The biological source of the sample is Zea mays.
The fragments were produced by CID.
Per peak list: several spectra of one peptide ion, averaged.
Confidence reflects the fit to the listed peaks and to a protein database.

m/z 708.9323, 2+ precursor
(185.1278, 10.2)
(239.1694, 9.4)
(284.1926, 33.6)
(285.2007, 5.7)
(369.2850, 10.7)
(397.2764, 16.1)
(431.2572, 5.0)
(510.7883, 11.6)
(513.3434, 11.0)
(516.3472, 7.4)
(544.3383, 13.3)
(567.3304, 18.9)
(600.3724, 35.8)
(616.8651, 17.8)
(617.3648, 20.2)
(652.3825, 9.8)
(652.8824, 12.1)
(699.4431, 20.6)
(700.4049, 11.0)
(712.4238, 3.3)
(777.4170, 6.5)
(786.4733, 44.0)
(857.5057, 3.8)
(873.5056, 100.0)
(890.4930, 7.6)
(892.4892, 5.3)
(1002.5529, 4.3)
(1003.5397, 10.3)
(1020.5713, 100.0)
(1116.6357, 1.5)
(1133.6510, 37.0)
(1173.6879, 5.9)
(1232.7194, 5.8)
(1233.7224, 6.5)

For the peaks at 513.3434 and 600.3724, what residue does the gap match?
The residue mass of serine (S) is 87.0320, which matches the gap of 87.0290.

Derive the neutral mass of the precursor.
1415.850 Da, which is the difference m/z − 1.00728 multiplied by 2.

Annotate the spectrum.
185.1278 -> b2, 284.1926 -> b3, 285.2007 -> b3 isotope, 369.2850 -> a4, 397.2764 -> b4, 431.2572 -> AVIF internal, 510.7883 -> y9^2, 513.3434 -> y4, 516.3472 -> a5, 544.3383 -> b5, 567.3304 -> y10^2, 600.3724 -> y5, 616.8651 -> y11^2, 617.3648 -> y11^2 isotope, 652.3825 -> y12^2, 652.8824 -> y12^2 isotope, 699.4431 -> y6, 700.4049 -> precursor-NH3^2, 786.4733 -> y7, 873.5056 -> y8, 1002.5529 -> y9-H2O, 1003.5397 -> y9-NH3, 1020.5713 -> y9, 1116.6357 -> y10-NH3, 1133.6510 -> y10, 1173.6879 -> b11, 1232.7194 -> y11, 1233.7224 -> y11 isotope

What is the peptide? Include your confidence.
#1 LAVIFSSVSLRPK - 0.99

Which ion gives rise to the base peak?
The signal at m/z 1020.5713 is annotated y9: the last 9 residues (FSSVSLRPK), charge 1+.